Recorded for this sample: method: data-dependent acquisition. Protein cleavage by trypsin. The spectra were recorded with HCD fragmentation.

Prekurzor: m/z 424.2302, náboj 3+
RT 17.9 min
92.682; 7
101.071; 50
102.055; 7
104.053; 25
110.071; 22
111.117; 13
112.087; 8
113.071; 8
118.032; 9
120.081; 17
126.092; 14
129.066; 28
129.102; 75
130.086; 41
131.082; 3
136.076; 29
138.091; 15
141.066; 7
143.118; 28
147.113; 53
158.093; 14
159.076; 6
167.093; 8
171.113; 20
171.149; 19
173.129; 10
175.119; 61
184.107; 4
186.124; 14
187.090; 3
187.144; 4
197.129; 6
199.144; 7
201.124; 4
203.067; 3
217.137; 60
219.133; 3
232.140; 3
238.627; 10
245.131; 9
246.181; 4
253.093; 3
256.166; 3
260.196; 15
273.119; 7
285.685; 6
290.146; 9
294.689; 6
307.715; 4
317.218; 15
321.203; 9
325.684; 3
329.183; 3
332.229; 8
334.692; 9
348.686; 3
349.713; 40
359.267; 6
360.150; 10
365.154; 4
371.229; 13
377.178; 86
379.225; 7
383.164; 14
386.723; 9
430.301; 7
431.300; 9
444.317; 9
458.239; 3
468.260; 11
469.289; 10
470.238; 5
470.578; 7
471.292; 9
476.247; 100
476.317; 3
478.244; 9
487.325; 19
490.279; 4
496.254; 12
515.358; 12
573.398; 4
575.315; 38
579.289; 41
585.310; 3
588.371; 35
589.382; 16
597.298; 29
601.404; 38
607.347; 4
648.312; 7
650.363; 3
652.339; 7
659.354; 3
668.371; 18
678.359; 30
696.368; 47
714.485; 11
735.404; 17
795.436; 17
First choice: [+57.0215]-TSHITVVVSDR
Assignment confidence: low
Runners-up: TSH[+57.0215]ITVVVSDR (very low)
The site of the modification is ambiguous.
Neutral mass: 1269.669 Da
Ions assigned under the best match:
* 476.247 = y4
* 377.178 = y3
* 175.119 = y1
* 696.368 = b6
* 579.289 = b5-H2O
* 575.315 = y5
* 678.359 = b6-H2O
* 597.298 = b5
* 110.071 = imm. H
* 668.371 = a6
* 795.436 = b7
* 158.093 = y1-NH3
* 383.164 = b3
* 496.254 = b4
* 468.260 = a4
* 360.150 = y3-NH3
* 238.627 = y4^2
* 478.244 = b4-H2O
* 290.146 = y2
* 112.087 = imm. R-NH3
* 273.119 = y2-NH3
* 159.076 = b1
* 365.154 = b3-H2O
* 131.082 = a1
* 329.183 = y6-NH3^2
* 348.686 = b6^2
* 458.239 = y4-H2O